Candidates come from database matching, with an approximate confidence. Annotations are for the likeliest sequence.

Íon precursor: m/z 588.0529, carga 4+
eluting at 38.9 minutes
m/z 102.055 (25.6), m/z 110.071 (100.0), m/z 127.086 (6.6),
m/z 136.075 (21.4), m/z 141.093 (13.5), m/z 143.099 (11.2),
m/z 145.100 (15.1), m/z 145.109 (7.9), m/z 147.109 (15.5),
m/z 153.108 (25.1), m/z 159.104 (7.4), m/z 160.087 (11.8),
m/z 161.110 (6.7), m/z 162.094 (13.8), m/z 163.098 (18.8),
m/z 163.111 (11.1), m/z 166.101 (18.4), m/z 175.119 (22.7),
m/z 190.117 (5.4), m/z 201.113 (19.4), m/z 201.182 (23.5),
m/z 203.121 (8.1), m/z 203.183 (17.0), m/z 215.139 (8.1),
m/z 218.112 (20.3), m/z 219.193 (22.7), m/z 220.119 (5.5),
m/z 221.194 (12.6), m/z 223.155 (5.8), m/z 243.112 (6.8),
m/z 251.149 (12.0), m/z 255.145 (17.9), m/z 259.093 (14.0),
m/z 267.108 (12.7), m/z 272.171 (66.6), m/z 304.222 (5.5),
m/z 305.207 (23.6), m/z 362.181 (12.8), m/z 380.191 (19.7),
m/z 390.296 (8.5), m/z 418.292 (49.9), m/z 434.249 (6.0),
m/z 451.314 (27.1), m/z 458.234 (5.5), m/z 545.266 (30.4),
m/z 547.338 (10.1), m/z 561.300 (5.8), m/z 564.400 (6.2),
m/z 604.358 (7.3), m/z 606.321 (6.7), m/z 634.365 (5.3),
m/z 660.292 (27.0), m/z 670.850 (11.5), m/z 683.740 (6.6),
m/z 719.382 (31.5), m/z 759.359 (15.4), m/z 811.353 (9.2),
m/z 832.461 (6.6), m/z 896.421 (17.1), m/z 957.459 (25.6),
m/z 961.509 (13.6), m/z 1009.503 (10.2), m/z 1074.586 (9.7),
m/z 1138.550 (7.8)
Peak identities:
175.119 → y1
272.171 → y2
201.113 → y3++
458.234 → y4
545.266 → y5
660.292 → y6
759.359 → y7
896.421 → y8
1009.503 → y9
1138.550 → y10
418.292 → b1
547.338 → b2
604.358 → b3
719.382 → b4
832.461 → b5
961.509 → b6
1074.586 → b7
606.321 → b8++
670.850 → b9++
255.145 → y2-NH3
957.459 → y17-H2O++
390.296 → a1
223.155 → internal LH-CO
251.149 → internal LH
267.108 → internal HE
362.181 → internal ELH-H2O
380.191 → internal ELH
102.055 → imm(E)
110.071 → imm(H)
Candidate peptides:
1. (itraq8)-IEGDLELHEIHVDSGEPR, near certain
Formula: C94[13C]7H161N28[15N]O35; Precursor mass error: -3.8 ppm; Share of listed intensity explained: 58%; Bond coverage: 17 of 17; Protein: Galectin (GAL-1, A0A0V0XGD9); Position in protein: 275-292; Taxon: Trichinella pseudospiralis

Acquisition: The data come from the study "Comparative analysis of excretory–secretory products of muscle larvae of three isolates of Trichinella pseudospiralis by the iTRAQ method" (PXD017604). Source species: Trichinella pseudospiralis. The sample: material: excretory-secretory products of muscle larvae; time: muscle larva stage; isolates mixed: USA, Australia, Russia (2 channels each). Digestion enzyme: trypsin. The experiment used Q Exactive as its mass spectrometer.